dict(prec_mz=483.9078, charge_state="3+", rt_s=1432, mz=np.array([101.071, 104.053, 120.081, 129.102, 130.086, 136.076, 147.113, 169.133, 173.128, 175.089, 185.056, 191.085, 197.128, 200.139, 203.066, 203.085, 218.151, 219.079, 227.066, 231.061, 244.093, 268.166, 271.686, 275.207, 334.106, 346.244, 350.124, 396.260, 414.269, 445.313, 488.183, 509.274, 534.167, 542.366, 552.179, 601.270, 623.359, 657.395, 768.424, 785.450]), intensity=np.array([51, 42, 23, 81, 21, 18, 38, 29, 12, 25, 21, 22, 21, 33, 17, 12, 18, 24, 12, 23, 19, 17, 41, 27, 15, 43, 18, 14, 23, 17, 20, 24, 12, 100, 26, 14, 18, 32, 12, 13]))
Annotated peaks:
147.113,y1 +K
275.207,y2 +K
346.244,y3 +A
445.313,y4 +V
542.366,y5 +P
271.686,y5++
657.395,y6 +D
785.450,y7 +Q
219.079,b2 +M[+15.9949]A
552.179,b5 +MDS
129.102,y1-H2O
130.086,y1-NH3
768.424,y7-NH3
488.183,b5-CH4SO
534.167,b5-H2O
191.085,a2
169.133,PV-CO internal
175.089,AM-CO internal
185.056,DS-H2O internal
197.128,PV internal
200.139,AK internal
203.066,DS internal
203.085,AM internal
244.093,QD internal
268.166,PVA internal
334.106,MDS internal
396.260,PVAK internal
101.071,Imm-Q
104.053,Imm-M
Putative peptide: M[+15.9949]AMDSLQDPVAKK, 65%; alternatively MAM[+15.9949]DSLQDPVAKK, 35%
The peaks do not settle the modification site.
Measured neutral mass: 1448.702 Da

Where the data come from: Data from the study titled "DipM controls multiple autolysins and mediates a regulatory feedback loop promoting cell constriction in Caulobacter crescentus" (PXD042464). Sample origin: Caulobacter vibrioides. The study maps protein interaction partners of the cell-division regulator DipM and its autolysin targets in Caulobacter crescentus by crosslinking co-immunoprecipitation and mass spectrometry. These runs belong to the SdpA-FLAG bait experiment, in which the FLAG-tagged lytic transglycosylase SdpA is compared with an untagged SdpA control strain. Sample details: strain: NA1000 derivative; material: cells; extract: anti-FLAG co-immunoprecipitation after formaldehyde crosslinking. Enzyme: trypsin. Fragment spectra were generated by HCD and measured on Q Exactive Plus.